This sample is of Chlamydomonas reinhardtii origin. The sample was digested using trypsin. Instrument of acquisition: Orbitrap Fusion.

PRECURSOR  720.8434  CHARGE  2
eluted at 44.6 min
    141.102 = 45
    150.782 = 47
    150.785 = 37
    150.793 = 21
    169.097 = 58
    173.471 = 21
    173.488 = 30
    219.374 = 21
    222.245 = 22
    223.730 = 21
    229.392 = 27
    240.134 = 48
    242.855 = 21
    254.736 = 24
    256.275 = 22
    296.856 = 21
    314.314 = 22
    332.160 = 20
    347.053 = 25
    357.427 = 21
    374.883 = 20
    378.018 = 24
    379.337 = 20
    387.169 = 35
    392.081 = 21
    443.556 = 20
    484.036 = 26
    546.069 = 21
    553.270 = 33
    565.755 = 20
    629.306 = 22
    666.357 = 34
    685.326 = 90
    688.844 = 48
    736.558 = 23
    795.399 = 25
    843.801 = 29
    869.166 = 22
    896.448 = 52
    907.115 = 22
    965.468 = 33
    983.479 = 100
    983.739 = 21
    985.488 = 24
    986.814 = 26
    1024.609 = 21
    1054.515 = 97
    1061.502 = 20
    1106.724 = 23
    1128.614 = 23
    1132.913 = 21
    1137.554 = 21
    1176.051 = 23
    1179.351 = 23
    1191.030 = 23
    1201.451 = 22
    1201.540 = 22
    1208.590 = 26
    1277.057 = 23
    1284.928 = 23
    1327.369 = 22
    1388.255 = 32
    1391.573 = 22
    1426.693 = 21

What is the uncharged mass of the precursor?
1439.672 Da. Working: subtract the proton mass 1.00728 from the m/z, then multiply by 2.

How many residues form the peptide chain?
The peptide has 13 residues.

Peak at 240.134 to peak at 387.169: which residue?
Peak-to-peak difference 147.035; matches methionine (M) with oxidation, residue mass 147.035.

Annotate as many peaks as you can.
y_4 (553.27) | y_5 +L (666.36) | y_6 +E (795.40) | y_7 +T (896.45) | y_8 +S (983.48) | y_9 +A (1054.52) | y_12^2+ +PAM[+15.9949] (685.33) | b_2 +AP (169.10) | b_3 +A (240.13) | b_4 +M[+15.9949] (387.17) | y_8-H2O (965.47) | y_10-CH4SO (1137.55) | y_11-CH4SO (1208.59) | a_2 (141.10) | parent-CH4SO^2+ (688.84)

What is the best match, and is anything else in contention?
{"APAM[+15.9949]ASTELTYNR": 0.99}

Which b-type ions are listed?
b2, b3 and b4.

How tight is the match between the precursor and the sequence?
Computed m/z 720.8430, giving +0.5 ppm error.

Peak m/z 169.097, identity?
The peak at m/z 169.097 is the ion b_2, which here means the first 2 residues (AP), charge 1+.

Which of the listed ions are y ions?
y4, y5, y6, y7, y8, y9 and y12.